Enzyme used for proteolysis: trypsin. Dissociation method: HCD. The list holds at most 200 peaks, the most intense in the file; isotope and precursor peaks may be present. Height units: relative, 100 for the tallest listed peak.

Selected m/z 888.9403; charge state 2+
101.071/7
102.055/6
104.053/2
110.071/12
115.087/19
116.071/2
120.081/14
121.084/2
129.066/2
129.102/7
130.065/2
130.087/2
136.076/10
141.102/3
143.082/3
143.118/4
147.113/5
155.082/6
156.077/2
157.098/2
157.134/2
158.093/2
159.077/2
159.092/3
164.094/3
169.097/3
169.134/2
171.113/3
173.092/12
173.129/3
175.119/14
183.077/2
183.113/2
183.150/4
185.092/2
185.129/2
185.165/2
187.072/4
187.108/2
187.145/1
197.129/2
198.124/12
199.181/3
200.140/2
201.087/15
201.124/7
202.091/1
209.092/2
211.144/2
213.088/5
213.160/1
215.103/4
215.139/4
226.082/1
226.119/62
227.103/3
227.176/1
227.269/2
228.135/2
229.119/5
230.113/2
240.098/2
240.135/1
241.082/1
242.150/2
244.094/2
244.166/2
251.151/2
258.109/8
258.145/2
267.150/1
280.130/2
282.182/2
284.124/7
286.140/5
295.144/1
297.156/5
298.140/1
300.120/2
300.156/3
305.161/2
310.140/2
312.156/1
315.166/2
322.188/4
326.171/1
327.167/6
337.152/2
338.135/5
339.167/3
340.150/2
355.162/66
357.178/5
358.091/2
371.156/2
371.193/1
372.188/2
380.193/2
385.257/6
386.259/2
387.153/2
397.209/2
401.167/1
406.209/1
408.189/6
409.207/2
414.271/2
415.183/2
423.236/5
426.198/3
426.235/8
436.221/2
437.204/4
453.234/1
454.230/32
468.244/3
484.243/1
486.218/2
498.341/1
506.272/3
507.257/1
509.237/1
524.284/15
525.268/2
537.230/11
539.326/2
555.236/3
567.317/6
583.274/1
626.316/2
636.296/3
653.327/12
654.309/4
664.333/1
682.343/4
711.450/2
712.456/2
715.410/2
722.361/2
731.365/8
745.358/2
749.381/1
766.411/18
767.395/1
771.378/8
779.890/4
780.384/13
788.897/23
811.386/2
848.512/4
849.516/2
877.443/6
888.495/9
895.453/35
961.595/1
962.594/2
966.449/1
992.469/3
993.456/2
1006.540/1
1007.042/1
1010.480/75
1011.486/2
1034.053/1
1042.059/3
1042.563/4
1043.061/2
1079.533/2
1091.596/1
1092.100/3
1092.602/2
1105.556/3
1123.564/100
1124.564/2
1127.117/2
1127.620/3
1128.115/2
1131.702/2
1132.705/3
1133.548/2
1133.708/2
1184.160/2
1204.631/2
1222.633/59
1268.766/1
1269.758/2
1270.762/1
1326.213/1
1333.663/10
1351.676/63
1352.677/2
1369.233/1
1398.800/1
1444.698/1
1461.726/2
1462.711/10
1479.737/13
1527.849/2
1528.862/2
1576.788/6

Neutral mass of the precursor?
Taking the proton mass 1.00728 off the m/z and then multiplying by 2 gives 1775.866 Da.

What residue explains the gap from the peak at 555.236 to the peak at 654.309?
A residue mass of 99.068, that of valine (V), matches the observed gap of 99.073.

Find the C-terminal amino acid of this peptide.
R, that is, arginine.

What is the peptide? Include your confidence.
EAPQEVIDELETTFR - 99%

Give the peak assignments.
1123.56 (y9+), 1010.48 (y8+), 355.16 (int(PQE)), 1351.68 (y11+), 226.12 (int(PQ)), 1222.63 (y10+), 895.45 (y7+), 454.23 (int(PQEV)), 788.90 (y13++), 766.41 (y6+), 201.09 (b2+), 524.28 (y4+), 120.08 (immonium F), 175.12 (y1+), 780.38 (y13-NH3++), 1479.74 (y12+), 173.09 (a2+), 198.12 (int(PQ-CO)), 653.33 (y5+), 537.23 (b5-H2O+), 1333.66 (y11-H2O+), 1462.71 (y12-NH3+), 258.11 (int(QE)), 731.37 (y12-H2O++), 101.07 (immonium Q), 201.12 (int(EV-CO)), 102.06 (a1+), 567.32 (int(PQEVI)), 1576.79 (y13+), 877.44 (y7-H2O+), 408.19 (b4-H2O+), 423.24 (y3+), 357.18 (int(QEV)), 297.16 (int(APQ)), 229.12 (int(EV)), 682.34 (int(PQEVID)), 322.19 (y2+), 654.31 (b6+), 779.89 (y13-H2O++), 169.10 (int(AP)), 555.24 (b5+), 506.27 (y4-H2O+), 426.20 (b4+), 1105.56 (y9-H2O+), 992.47 (y8-H2O+), 636.30 (b6-H2O+), 339.17 (int(QEV-H2O)), 141.10 (int(AP-CO)), 1124.56 (y9+ M+1), 280.13 (b3-H2O+), 185.17 (int(VI-CO)), 230.11 (int(QE-CO)), 183.08 (b2-H2O+), 240.10 (int(QE-H2O)), 993.46 (b9-H2O+), 1461.73 (y12-H2O+), 1352.68 (y11+ M+1), 1204.63 (y10-H2O+), 305.16 (y2-NH3+), 337.15 (int(PQE-H2O)), 626.32 (a6+), 1011.49 (y8+ M+1), 121.08 (immonium F M+1), 158.09 (y1-NH3+), 202.09 (b2+ M+1), 507.26 (y4-NH3+), 298.14 (b3+), 767.40 (b7+), 749.38 (b7-H2O+), 406.21 (y3-NH3+), 213.16 (int(VI))

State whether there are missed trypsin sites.
Missed cleavages: none.

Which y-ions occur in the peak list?
y1, y2, y3, y4, y5, y6, y7, y8, y9, y10, y11, y12 and y13.